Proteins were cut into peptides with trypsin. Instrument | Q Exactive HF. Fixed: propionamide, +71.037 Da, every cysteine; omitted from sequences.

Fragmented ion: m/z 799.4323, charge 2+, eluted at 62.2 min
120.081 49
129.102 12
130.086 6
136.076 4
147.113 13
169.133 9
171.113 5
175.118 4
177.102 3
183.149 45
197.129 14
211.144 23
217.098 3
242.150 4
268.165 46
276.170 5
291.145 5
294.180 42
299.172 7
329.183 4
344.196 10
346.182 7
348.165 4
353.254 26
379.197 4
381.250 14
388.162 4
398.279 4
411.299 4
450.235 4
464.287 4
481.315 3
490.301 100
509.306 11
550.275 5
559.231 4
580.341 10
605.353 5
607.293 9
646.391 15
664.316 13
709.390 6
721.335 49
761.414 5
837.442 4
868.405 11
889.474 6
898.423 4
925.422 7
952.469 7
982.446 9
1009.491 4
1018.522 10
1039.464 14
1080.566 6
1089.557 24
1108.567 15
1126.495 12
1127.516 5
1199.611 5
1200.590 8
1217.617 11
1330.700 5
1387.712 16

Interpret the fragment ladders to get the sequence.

The precursor's neutral mass is 1596.850 Da, given m/z 799.4323 and charge 2+.

y series, read from the C-terminus, beginning at water plus a proton (19.018):
y1 147.113: +128.095 = K
y2 294.180: +147.067 = F
y4 490.301: +196.121 = possibly P + V (order not shown)
y 646.391: +156.090 = possibly R, or G + V (order not shown)
y 761.414: +115.023 = D
y 889.474: +128.060 = Q
y 1018.522: +129.048 = E
y 1089.557: +71.035 = A
y 1217.617: +128.060 = Q
y 1330.700: +113.083 = L/I
y 1387.712: +57.012 = G
The gap from the last y ion to the whole peptide (MH+) is 210.15, which corresponds to possibly L/I + P (order not shown)

The b ladder begins at 1.007 (a proton) and is read from the N-terminus:
b2 211.144: +210.137 = possibly L/I + P (order not shown)
b3 268.165: +57.021 = G
b4 381.250: +113.085 = L/I
b5 509.306: +128.056 = Q
b6 580.341: +71.035 = A
b7 709.390: +129.049 = E
b8 837.442: +128.052 = Q
b9 952.469: +115.027 = D
b10 1009.491: +57.022 = G
b11 1108.567: +99.076 = V

Result: [210.137 Da]GLQAEQDGV[196.121 Da]FK, incomplete where a mass is shown. Each L may be isoleucine.

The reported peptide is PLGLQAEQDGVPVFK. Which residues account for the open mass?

PL weighs 210.137, for the gap of 210.137.
PV weighs 196.121, for the gap of 196.121.
Peptide mass: 1596.851 Da (calculated).

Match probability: 99%
Peak assignments: imm F (120.081); y1-H2O (129.102); y1-NH3 (130.086); y1 (147.113); int(VP-CO) (169.133); int(LG) (171.113); a2 (183.149); int(VP) (197.129); b2 (211.144); int(LQ) (242.150); b3 (268.165); y2-H2O (276.170); y2 (294.180); int(GLQ) (299.172); int(PVF) (344.196); a4 (353.254); b4 (381.250); a5 (481.315); y4 (490.301); b5 (509.306); b6 (580.341); y6 (646.391); b7 (709.390); y7 (761.414); b8 (837.442); y8 (889.474); b9 (952.469); b10 (1009.491); y9 (1018.522); a11 (1080.566); y10 (1089.557); b11 (1108.567); y11-H2O (1199.611); y11-NH3 (1200.590); y11 (1217.617); y12 (1330.700); y13 (1387.712)